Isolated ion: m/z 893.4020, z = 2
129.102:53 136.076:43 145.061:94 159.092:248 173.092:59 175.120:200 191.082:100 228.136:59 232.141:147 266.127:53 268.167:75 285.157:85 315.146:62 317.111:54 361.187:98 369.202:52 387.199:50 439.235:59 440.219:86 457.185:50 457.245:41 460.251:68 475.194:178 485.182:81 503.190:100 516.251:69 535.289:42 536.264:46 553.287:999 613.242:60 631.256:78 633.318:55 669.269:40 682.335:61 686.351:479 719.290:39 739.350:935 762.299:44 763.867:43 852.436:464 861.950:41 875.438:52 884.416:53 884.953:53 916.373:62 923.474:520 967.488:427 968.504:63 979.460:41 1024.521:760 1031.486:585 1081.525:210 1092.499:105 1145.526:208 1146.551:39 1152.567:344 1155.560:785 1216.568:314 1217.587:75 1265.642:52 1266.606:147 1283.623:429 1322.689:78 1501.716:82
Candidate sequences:
1. SGN[Deamidated]GWQMTAIGEPSHGR 0.98
Mods: deamidation on N3 | Elemental formula: C74H112N24O26S | Theoretical neutral mass: 1784.7900 Da | Backbone bonds with an ion: 14 of 16 | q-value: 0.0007 | Source protein: Stress response protein SCP2 (yceC2, A0ABY3Z8M4) | Location: 163-179 | Species: Streptomyces rimosus | Measured neutral mass: 1784.789 Da
Marked peaks:
129.102 53 none
136.076 43 none
145.061 94 b2
159.092 248 imm W
173.092 59 int TA
175.120 200 y1
191.082 100 none
228.136 59 none
232.141 147 y2
266.127 53 none
268.167 75 none
285.157 85 none
315.146 62 int WQ
317.111 54 b4
361.187 98 none
369.202 52 y3
387.199 50 none
439.235 59 none
440.219 86 none
457.185 50 none
457.245 41 none
460.251 68 none
475.194 178 a5
485.182 81 b5-18
503.190 100 b5
516.251 69 none
535.289 42 none
536.264 46 y5-17
553.287 999 y5
613.242 60 b6-18
631.256 78 b6
633.318 55 none
669.269 40 none
682.335 61 y6
686.351 479 none
719.290 39 none
739.350 935 y7
762.299 44 b7
763.867 43 y14^2
852.436 464 y8
861.950 41 none
875.438 52 none
884.416 53 none
884.953 53 none
916.373 62 b9-18
923.474 520 y9
967.488 427 none
968.504 63 none
979.460 41 none
1024.521 760 y10
1031.486 585 none
1081.525 210 none
1092.499 105 none
1145.526 208 none
1146.551 39 none
1152.567 344 none
1155.560 785 y11
1216.568 314 none
1217.587 75 none
1265.642 52 none
1266.606 147 y12-17
1283.623 429 y12
1322.689 78 none
1501.716 82 none

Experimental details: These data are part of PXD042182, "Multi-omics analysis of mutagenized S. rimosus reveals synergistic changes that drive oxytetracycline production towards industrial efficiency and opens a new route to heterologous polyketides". The sample was obtained from Streptomyces rimosus subsp. rimosus. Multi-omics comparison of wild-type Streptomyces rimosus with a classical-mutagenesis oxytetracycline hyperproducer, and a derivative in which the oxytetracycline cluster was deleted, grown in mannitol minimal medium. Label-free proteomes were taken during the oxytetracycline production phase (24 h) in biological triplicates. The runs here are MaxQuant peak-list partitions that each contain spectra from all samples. The digest was prepared with trypsin. Spectra were acquired on Q Exactive HF. Where isotope peaks gave a fragment's charge, it was converted to its singly charged m/z.